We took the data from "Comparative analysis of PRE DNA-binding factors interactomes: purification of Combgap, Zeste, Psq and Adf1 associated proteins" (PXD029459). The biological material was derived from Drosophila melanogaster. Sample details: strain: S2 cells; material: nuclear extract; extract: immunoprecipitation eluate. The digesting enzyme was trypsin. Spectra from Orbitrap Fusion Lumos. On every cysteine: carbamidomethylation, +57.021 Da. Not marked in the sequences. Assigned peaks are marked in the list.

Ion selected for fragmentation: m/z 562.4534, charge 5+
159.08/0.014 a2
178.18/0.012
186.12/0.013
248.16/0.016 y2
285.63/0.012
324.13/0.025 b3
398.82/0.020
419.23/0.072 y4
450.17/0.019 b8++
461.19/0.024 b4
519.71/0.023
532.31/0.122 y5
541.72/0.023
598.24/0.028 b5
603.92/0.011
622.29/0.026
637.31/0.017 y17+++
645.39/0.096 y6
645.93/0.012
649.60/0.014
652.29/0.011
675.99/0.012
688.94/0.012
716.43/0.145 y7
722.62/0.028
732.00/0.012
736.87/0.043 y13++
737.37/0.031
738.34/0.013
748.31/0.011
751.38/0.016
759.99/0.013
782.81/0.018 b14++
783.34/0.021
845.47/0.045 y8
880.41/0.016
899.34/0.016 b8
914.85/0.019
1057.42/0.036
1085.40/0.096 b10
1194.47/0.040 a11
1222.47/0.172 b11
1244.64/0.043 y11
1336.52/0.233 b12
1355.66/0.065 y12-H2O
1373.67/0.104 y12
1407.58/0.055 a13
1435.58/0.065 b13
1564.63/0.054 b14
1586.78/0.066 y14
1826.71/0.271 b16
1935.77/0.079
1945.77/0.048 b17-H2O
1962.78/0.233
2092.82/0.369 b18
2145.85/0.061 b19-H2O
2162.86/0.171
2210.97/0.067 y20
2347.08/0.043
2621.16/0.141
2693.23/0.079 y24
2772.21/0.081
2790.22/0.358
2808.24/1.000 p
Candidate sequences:
1. DAHHHGEDGEHNVEFDHEAIIGNTK [99%]
Formula: C118H170N38O43
Theoretical neutral mass: 2807.2284 Da
Mass error: +0.8 ppm
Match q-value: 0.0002
Species: Drosophila melanogaster
Residues whose order the peaks leave open: A2-H3, G6-D8, G9-E10, F15-D16, G22-N23, T24-K25